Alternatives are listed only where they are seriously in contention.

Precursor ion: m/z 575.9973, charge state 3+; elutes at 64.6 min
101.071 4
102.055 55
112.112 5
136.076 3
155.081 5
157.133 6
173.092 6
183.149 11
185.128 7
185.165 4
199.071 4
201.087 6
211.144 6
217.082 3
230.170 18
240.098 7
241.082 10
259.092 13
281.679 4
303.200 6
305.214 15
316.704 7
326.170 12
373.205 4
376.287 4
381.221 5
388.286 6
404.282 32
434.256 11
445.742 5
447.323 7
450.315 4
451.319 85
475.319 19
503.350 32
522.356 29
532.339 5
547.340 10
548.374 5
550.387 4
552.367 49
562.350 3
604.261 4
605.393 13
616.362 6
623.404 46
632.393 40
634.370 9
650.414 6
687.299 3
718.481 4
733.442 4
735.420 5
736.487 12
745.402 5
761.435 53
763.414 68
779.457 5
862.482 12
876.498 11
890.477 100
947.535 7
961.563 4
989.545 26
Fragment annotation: 101.071 [Q immonium]; 102.055 [E immonium]; 305.214 [whole tag]; 434.256 [b_1]; 451.319 [y_1]; 522.356 [y_2]; 547.340 [b_2]; 616.362 [b_3-H2O]; 634.370 [b_3]; 650.414 [y_3]; 735.420 [a_4]; 745.402 [b_4-H2O]; 763.414 [b_4]; 779.457 [y_4]; 876.498 [b_5]; 947.535 [b_6]
Rank 1: (tmtpro)-ELSEIAEQAK(tmtpro), probability 90%
Mass error: -6.1 ppm | Matched intensity: 34% | Observed mass: 1724.970 Da | Order not shown by the fragments: none
Probable co-eluting peptide: (tmtpro)-VVEEEVIATK(tmtpro) (3+, m/z 575.68): 503.350 [b_2]; 552.367 [y_2]; 623.404 [y_3]; 632.393 [b_3]; 736.487 [y_4]; 761.435 [b_4]; 890.477 [b_5]; 989.545 [b_6]

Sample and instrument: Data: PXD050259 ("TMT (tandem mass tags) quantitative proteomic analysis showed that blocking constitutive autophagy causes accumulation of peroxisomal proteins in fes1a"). Sample: Arabidopsis thaliana. The sample: material: seedlings; medium: MS solid medium. The proteins were cleaved with trypsin. Acquisition: HCD on Q Exactive HF.